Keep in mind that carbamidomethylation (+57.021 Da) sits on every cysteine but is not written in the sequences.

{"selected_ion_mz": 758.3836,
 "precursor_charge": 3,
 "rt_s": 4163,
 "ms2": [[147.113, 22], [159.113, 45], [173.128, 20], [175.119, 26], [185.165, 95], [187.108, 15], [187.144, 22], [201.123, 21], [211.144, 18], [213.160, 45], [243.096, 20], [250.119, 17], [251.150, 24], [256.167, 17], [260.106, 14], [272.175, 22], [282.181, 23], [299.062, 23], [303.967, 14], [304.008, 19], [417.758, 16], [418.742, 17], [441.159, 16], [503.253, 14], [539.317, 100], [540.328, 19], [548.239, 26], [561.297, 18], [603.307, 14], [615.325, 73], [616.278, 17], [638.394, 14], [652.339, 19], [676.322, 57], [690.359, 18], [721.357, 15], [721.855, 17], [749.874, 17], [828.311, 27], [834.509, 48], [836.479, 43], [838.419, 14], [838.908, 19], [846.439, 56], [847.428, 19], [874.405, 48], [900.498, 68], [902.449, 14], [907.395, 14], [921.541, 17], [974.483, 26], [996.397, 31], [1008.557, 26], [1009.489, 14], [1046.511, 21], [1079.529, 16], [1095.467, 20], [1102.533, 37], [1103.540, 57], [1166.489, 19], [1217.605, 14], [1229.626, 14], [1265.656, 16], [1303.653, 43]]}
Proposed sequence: MPDEPEEPAVAVSSPVVPPPTK [strong, 90%]
Chemical formula: C101H161N23O34S
Monoisotopic mass: 2272.1297 Da
Bonds covered: 8 of 21
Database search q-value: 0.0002
Observed mass: 2272.129 Da
Residues whose order the peaks leave open: M1-E7, P8-A9, A11-S13, P15-V16, P18-T21
Fragment ions: 147.113 -> y1 | 417.758 -> y8 2+ | 539.317 -> y5 | 638.394 -> y6 | 828.311 -> b7 | 834.509 -> y8 | 921.541 -> y9 | 996.397 -> b9 | 1095.467 -> b10

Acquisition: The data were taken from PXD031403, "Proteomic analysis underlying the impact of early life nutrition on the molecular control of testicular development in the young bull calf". Source species: Bos taurus. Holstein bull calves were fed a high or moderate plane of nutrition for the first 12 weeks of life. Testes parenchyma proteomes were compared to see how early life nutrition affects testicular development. Sample details: material: testes parenchyma. The protein sample was treated with trypsin for digestion. Acquisition: HCD on Q Exactive.